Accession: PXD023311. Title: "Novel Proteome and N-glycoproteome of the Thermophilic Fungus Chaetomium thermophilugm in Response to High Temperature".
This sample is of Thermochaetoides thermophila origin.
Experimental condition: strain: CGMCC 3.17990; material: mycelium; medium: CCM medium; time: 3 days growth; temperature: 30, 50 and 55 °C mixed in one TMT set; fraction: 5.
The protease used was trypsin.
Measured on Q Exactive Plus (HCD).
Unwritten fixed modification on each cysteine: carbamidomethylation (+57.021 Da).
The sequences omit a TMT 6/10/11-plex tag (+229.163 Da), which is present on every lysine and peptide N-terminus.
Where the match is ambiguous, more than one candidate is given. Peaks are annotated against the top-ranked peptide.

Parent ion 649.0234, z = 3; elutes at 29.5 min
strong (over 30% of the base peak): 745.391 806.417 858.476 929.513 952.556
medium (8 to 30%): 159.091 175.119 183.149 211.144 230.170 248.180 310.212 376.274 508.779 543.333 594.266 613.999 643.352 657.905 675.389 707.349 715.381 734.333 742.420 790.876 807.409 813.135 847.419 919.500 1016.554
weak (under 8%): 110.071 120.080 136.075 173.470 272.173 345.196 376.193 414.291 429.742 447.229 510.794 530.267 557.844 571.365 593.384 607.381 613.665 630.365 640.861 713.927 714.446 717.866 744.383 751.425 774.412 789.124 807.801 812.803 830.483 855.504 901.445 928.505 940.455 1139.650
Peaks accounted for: y1 (175.119), y3 (376.193), y4 (447.229), y5 (594.266), y6 (707.349), y7 (806.417), y8 (919.500), y9 (1016.554), y9^2 (508.779), b2 (414.291), b3 (543.333), b4 (630.365), b5 (745.391), b6 (858.476), b7 (929.513), b9 (1139.650), y5-CH4SO (530.267), y7-CH4SO (742.420), y8-CH4SO (855.504), y9-CH4SO (952.556), a6 (830.483), p-NH3^3 (643.352), internal PI-CO (183.149), internal PI (211.144), internal PIV (310.212), cleaved tag (230.170)
What it could be:
  ALESDLAPIVIM[Oxidation]ASNR (0.99)
Molecular formula: C81[13C]4H146N21[15N]O27S | Monoisotopic mass: 1944.0553 Da | Mass error: -3.6 ppm | Intensity explained: 65% | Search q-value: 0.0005 | Protein match: RuvB-like helicase (CTHT_0006170, G0RYC2) | Residues: 314-329 | Species: Chaetomium thermophilum | Precursor neutral mass: 1944.048 Da